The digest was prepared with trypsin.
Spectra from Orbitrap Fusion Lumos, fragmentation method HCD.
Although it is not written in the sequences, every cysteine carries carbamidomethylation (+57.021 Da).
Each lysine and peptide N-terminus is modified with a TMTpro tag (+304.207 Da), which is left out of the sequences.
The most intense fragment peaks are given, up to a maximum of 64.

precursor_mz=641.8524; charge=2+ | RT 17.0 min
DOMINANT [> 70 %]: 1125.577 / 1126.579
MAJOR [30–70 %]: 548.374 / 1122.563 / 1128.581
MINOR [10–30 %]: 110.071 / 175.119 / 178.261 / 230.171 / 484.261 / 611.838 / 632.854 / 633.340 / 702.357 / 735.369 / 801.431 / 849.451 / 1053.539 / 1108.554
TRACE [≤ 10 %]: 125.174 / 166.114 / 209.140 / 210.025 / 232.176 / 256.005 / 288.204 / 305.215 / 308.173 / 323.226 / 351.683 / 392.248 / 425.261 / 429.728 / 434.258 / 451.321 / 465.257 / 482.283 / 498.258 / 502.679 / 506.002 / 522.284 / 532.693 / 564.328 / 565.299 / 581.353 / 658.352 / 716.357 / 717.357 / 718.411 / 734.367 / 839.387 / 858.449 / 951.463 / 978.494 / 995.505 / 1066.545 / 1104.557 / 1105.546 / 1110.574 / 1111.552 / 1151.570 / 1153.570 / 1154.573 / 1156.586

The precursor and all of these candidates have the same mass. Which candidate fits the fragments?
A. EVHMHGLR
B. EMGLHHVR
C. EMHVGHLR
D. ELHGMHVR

The answer is C. b and y ions matched in the spectrum: 8 for A, 5 for B, 15 for C and 3 for D.

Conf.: 0.99
Fragment annotation: y1 at 175.12, y2 at 288.20, y3 at 425.26, y4 at 482.28, y5 at 581.35, y6 at 718.41, y7 at 849.45, b1 at 434.26, b2 at 565.30, b3 at 702.36, b4 at 801.43, b5 at 858.45, b5^2 at 429.73, b6 at 995.51, b6^2 at 498.26, y4-NH3 at 465.26, y5-NH3 at 564.33, parent-H2O^2 at 632.85, parent-NH3^2 at 633.34, int GHL at 308.17, imm H at 110.07, whole tag at 305.22